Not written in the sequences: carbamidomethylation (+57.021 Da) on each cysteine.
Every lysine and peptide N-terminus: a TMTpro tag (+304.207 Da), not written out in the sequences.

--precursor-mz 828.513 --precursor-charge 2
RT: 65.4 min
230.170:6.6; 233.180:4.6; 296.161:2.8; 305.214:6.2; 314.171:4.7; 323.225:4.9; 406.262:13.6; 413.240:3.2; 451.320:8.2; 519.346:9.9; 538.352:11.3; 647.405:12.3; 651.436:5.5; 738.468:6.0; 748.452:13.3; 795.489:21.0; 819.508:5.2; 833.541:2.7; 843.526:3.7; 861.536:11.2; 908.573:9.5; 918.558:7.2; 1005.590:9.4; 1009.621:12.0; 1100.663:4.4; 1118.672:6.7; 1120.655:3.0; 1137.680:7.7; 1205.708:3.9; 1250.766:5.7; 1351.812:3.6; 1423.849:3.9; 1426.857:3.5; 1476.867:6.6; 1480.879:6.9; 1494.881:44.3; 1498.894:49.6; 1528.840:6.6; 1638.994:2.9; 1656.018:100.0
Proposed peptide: TIQTLGSLSK
Assignment confidence: 0.99
PTMs: only the fixed ones; Chemical formula: C61[13C]14H132N14[15N]4O22; Calculated mass: 1655.0115 Da; Explained intensity: 66%; Bond coverage: 9 of 9; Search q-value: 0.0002; Protein: Ras GTPase-activating protein 3 (Rasa3, Q9QYJ2); Location: 518-527; Taxon: Rattus norvegicus; Measured neutral mass: 1655.011 Da; Residues the ladder does not order: none
Annotation: intact tag 305.214, b1 406.262, y1 451.320, b2 519.346, y2 538.352, b3 647.405, y3 651.436, y4 738.468, b4 748.452, y5 795.489, precursor-18(2+) 819.508, a5 833.541, b5-18 843.526, b5 861.536, y6 908.573, b6 918.558, b7 1005.590, y7 1009.621, b8-18 1100.663, b8 1118.672, y8-17 1120.655, y8 1137.680, b9 1205.708, y9 1250.766, precursor 1656.018

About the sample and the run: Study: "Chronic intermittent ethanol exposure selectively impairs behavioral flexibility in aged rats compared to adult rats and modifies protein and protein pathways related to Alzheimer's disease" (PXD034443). The sample material stems from Rattus norvegicus. Recorded for this sample: material: hippocampus; time: aged (70 weeks old at start); tmt mix: ethanol gavage and water gavage rats; fraction: 16. The enzyme used for digestion was trypsin. Which instrument? Q Exactive HF.